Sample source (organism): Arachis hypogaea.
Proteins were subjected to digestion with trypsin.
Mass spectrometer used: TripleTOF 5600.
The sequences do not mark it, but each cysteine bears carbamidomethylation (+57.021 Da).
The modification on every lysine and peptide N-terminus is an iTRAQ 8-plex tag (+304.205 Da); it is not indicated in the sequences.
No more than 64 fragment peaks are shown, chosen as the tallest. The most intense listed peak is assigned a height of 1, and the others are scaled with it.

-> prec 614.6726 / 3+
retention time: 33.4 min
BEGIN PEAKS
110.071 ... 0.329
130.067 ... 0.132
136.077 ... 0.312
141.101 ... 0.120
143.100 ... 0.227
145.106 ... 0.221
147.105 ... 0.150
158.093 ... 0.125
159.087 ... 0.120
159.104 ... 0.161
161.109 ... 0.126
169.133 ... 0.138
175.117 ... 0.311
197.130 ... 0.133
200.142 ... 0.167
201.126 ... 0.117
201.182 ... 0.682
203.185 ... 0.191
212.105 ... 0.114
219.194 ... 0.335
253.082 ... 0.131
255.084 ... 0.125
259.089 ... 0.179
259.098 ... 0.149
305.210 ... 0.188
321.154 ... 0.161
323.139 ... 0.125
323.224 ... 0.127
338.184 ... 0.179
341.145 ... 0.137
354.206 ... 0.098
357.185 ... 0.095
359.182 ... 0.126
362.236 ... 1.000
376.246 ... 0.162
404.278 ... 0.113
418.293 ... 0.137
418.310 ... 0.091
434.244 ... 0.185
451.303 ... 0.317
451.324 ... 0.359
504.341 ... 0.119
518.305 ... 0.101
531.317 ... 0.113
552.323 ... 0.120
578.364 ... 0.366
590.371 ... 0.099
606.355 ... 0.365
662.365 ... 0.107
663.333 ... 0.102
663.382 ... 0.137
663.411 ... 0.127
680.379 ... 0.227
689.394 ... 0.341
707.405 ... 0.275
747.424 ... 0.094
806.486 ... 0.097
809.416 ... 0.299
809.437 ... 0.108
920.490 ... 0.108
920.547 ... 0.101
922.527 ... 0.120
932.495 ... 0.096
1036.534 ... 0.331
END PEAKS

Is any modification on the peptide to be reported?
No reportable modification.

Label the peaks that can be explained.
136.077 [Imm-Y]; 158.093 [y1-NH3]; 175.117 [y1]; 321.154 [y2-NH3]; 338.184 [y2]; 362.236 [b1]; 434.244 [y3-NH3]; 552.323 [y4]; 578.364 [a3]; 606.355 [b3]; 662.365 [y5-H2O]; 663.333 [y5-NH3]; 680.379 [y5]; 689.394 [b4-H2O]; 707.405 [b4]; 806.486 [b5]; 809.416 [y6]; 1036.534 [y8]

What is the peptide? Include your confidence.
{"GPFTVNIEQTIYR": 0.99}

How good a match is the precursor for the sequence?
That is an error of -1.6 ppm, since the calculated m/z is 614.6736.

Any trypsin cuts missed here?
It has none.

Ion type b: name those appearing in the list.
b1, b3, b4 and b5.